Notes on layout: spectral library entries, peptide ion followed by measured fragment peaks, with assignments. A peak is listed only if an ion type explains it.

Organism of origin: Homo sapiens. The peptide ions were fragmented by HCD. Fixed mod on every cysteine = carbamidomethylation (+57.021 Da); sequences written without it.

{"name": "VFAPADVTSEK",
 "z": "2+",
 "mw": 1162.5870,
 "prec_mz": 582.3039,
 "data": {"219.15": [999, "a2"], "247.14": [971, "b2"], "846.42": [899, "y8"], "423.71": [890, "y8++"], "120.08": [614, "imm. F"], "917.46": [561, "y9"], "749.37": [246, "y7"], "129.10": [236, "y1-H2O"], "147.11": [207, "y1"], "459.23": [192, "y9++"], "678.33": [169, "y6"], "464.24": [137, "y4"], "318.18": [129, "b3"], "169.10": [129, "internal-AP"], "563.30": [125, "y5"], "141.10": [107, "internal-AP-CO"], "201.12": [103, "internal-VT"], "284.13": [102, "internal-PAD"], "130.09": [100, "y1-NH3"], "1064.53": [75, "y10"], "102.06": [67, "imm. E"], "363.19": [59, "y3"], "383.19": [51, "internal-PADV"], "258.15": [47, "y2-H2O"]}}
ID confidence: 99%